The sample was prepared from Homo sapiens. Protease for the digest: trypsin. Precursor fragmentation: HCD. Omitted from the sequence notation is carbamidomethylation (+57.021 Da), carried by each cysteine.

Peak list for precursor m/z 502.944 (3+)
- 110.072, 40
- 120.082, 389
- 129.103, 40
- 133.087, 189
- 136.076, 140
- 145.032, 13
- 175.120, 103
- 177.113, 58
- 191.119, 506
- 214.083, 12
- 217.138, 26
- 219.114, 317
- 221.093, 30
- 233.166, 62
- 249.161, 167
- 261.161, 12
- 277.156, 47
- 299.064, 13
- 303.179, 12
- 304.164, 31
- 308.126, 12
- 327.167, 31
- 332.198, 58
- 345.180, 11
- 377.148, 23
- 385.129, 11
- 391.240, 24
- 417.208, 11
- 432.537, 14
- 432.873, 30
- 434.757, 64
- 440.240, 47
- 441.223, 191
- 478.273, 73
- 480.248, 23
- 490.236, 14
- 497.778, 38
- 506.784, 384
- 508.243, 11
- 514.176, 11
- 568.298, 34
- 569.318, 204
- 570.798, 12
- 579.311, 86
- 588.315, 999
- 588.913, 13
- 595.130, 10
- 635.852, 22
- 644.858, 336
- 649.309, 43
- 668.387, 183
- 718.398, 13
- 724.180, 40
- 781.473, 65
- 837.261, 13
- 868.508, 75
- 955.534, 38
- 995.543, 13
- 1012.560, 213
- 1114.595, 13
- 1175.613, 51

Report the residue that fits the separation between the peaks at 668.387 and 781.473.
It works out to 113.086, which fits leucine or isoleucine (L/I) (residue mass 113.084).

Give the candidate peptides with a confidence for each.
AFIYGSSLVKHER
Probability: 99%

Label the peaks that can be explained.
[(175.120, "y1 +R"), (304.164, "y2 +E"), (441.223, "y3 +H"), (569.318, "y4 +K"), (668.387, "y5 +V"), (781.473, "y6 +L"), (391.240, "y6^2+"), (868.508, "y7 +S"), (434.757, "y7^2+"), (955.534, "y8 +S"), (478.273, "y8^2+"), (1012.560, "y9 +G"), (506.784, "y9^2+"), (1175.613, "y10 +Y"), (588.315, "y10^2+"), (644.858, "y11^2+ +I"), (718.398, "y12^2+ +F"), (219.114, "b2 +AF"), (332.198, "b3 +I"), (497.778, "y9-H2O^2+"), (579.311, "y10-H2O^2+"), (635.852, "y11-H2O^2+"), (191.119, "a2"), (221.093, "internal YG"), (233.166, "internal FI-CO"), (249.161, "internal IY-CO"), (261.161, "internal FI"), (277.156, "internal IY"), (308.126, "internal YGS"), (345.180, "internal GSSL"), (110.072, "H immonium"), (120.082, "F immonium"), (136.076, "Y immonium")]

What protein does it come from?
Zinc finger protein 331 (ZNF331, Q9NQX6), residues 391 to 403.

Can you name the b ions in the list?
b2 and b3.

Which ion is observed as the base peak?
At m/z 588.315 the ion is y10^2+, which denotes the last 10 residues (YGSSLVKHER), charge 2+.